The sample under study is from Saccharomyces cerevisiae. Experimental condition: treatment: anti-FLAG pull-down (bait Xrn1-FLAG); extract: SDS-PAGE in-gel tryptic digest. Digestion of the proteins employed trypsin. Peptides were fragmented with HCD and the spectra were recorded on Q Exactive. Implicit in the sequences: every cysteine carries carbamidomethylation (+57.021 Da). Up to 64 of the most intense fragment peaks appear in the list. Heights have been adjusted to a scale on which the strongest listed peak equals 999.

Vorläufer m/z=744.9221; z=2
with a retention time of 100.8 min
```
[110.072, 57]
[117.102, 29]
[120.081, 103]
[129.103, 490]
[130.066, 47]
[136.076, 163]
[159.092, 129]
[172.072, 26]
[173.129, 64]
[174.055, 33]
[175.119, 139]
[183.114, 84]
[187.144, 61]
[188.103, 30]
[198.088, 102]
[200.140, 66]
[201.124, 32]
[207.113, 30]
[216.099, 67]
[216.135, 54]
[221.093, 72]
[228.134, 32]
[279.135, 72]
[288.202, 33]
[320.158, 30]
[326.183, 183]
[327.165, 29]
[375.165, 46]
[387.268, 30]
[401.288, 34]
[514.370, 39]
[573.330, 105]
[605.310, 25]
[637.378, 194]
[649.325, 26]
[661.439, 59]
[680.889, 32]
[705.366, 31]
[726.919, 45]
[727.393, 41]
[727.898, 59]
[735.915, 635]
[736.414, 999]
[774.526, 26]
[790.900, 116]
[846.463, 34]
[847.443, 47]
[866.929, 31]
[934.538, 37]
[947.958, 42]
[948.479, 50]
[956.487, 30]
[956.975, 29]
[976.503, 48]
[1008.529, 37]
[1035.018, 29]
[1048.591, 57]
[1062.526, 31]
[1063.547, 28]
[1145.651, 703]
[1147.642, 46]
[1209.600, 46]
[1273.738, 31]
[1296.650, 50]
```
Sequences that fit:
- QSKPNCLFLLLR (high, 99%)
Molecular formula: C67H113N19O17S
Precursor error: +0.9 ppm
Intensity explained: 59%
Cleavages seen: 11 of 11
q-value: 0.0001
Protein: RNA polymerase-associated protein CTR9 (CTR9, P89105)
Residues: 178-189
Residues the ladder does not order: none
Fragment assignments:
120.081: F immonium
175.119: y1
188.103: a2
198.088: b2-H2O
216.099: b2
216.135: internal SK
288.202: y2
326.183: b3-H2O
327.165: b3-NH3
401.288: y3
514.370: y4
573.330: y9^2
637.378: y10^2
661.439: y5
680.889: y11^2
735.915: precursor-H2O^2
736.414: precursor-NH3^2
774.526: y6
934.538: y7
1048.591: y8
1145.651: y9
1273.738: y10